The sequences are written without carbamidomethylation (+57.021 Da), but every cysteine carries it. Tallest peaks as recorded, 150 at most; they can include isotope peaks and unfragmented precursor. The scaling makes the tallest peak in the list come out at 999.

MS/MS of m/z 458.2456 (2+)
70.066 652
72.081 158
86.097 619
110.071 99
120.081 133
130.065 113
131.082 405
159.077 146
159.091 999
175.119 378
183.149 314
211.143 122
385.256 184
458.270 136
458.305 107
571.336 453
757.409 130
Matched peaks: y1 = 175.12 | y3 = 385.26 | y4 = 571.34 | y5 = 757.41 | b2 = 159.08 | a2 = 131.08 | internal-LP-CO = 183.15 | internal-LP = 211.14 | immonium P = 70.07 | immonium L/I = 86.10 | immonium W = 159.09
Top hit: SAWWLPR
Probability: 98%
Matched intensity: 85%
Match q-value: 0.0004
Precursor neutral mass: 914.477 Da

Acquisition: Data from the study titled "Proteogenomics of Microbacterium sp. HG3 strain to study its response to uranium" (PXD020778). The sample derives from Microbacterium sp. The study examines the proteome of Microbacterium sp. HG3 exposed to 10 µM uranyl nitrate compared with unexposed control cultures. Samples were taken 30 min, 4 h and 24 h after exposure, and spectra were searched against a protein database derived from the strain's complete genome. Proteins were cut into peptides with trypsin. The spectra were recorded on Q Exactive HF.